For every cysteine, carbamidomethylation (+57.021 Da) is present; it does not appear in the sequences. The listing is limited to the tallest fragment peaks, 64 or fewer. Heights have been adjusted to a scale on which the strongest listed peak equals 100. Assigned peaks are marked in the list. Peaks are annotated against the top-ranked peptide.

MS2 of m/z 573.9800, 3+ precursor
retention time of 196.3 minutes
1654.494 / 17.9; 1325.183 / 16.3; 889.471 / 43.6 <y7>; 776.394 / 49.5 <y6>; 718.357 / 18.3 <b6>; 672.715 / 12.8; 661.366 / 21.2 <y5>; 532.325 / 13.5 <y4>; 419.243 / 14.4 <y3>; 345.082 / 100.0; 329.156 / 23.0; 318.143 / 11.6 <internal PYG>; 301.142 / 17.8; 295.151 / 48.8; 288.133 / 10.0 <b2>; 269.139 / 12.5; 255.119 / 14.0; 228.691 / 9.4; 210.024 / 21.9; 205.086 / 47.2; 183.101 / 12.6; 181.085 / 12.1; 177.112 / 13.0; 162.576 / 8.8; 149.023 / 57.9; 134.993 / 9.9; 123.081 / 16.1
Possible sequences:
- TWLPYGIIDELMIR (0.90)
Modifications: none; Chemical formula: C81H126N18O21S; Calculated monoisotopic mass: 1718.9066 Da; Error: +6.7 ppm; Bond coverage: 7 of 13; Protein: NUP160 middle TPR domain-containing protein (npp-6, Q8T8M4); Order not shown by the fragments: T1-W2, L3-G6, M12-R14

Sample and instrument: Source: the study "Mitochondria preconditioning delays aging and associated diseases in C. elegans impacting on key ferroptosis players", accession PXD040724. Source species: Caenorhabditis elegans. Recorded for this sample: material: whole worms; extract: tryptic digest of worm lysate. Digested with trypsin. For these measurements the instrument was Q Exactive.